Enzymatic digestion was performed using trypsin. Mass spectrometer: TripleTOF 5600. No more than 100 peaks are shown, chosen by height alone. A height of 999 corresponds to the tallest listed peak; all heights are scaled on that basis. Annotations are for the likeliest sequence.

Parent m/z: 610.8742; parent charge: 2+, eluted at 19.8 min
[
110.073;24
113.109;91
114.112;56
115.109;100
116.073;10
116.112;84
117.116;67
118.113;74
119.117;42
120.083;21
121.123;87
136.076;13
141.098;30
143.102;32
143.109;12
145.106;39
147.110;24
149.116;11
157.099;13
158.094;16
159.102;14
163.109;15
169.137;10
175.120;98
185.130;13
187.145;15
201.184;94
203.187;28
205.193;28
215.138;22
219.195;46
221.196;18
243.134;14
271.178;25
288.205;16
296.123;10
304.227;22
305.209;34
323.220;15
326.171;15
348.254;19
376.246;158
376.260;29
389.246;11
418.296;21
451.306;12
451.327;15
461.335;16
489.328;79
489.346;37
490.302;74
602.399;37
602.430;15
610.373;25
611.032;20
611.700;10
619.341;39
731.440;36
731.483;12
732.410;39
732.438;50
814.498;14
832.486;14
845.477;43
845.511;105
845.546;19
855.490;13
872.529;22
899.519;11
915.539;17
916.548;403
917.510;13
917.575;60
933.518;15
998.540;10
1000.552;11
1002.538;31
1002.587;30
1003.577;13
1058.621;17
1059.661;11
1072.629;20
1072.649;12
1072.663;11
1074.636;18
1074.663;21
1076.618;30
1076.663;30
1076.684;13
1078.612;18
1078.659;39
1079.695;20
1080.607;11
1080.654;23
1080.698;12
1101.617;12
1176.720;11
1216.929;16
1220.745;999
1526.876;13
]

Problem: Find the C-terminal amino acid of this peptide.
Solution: Arginine, symbol R.

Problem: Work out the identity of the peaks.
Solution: 175.120 = y1 +R, 288.205 = y2 +L, 389.246 = y3 +T, 490.302 = y4 +T, 619.341 = y5 +E, 732.438 = y6 +L, 845.511 = y7 +I, 376.246 = b1 +[iTRAQ8plex]-A, 489.328 = b2 +I, 602.430 = b3 +L, 158.094 = y1-NH3, 271.178 = y2-NH3, 814.498 = b5-H2O, 915.539 = b6-H2O, 348.254 = a1, 461.335 = a2, 113.109 = reporter, 114.112 = reporter, 115.109 = reporter, 116.112 = reporter, 117.116 = reporter, 118.113 = reporter, 119.117 = reporter, 121.123 = reporter

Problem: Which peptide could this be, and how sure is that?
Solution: [iTRAQ8plex]-AILETTLR
P(correct): 0.99

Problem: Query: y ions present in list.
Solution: y1, y2, y3, y4, y5, y6 and y7.

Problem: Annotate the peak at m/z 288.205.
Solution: That's y2 at m/z 288.205, in other words the last 2 residues (LR), charge 1+.

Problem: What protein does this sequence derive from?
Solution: Ubiquitin fusion degradation protein (Ahy_B03g062462, A0A444ZU76), residues 157 to 164; the same sequence is also encoded elsewhere (other genes: 1).